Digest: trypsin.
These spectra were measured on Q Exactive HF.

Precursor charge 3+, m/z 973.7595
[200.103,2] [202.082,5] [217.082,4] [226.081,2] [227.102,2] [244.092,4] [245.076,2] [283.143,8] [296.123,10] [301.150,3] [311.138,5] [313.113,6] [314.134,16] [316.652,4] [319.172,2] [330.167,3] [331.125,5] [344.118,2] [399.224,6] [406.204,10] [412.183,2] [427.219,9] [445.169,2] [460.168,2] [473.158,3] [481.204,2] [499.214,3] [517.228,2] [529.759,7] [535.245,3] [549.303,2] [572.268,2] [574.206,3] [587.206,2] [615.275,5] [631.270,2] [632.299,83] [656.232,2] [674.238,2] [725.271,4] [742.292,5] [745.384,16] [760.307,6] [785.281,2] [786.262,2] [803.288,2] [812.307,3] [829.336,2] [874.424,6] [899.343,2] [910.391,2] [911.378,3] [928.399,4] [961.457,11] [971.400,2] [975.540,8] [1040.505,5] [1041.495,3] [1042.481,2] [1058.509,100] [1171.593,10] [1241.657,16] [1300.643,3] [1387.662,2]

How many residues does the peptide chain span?
Residue count: 28.

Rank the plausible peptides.
SVNSENESVNGGDENSELPSEIPESSGR
Est. probability: 98%

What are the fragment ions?
NS internal	202.082
SE internal	217.082
EN-H2O internal	226.081
PE internal	227.102
EN internal	244.092
DE internal	245.076
b3-H2O	283.143
PSE-H2O internal	296.123
b3	301.150
NSE-H2O internal	313.113
PSE internal	314.134
y6++	316.652
y3	319.172
SEL internal	330.167
NSE internal	331.125
NGGD internal	344.118
y4	406.204
SELP internal	427.219
NSEN internal	445.169
SENE internal	460.168
b5-H2O	499.214
b5	517.228
y10++	529.759
y5	535.245
y6-NH3	615.275
b6	631.270
y6	632.299
b7-H2O	742.292
y7	745.384
b7	760.307
b8-H2O	829.336
y8	874.424
b9-H2O	928.399
y9	961.457
y10-H2O	1040.505
y10	1058.509
y11	1171.593
y12	1300.643
y13	1387.662

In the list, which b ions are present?
b3, b5, b6 and b7.

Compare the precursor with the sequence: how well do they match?
Using the theoretical m/z of 973.7623, one obtains an error of -2.8 ppm.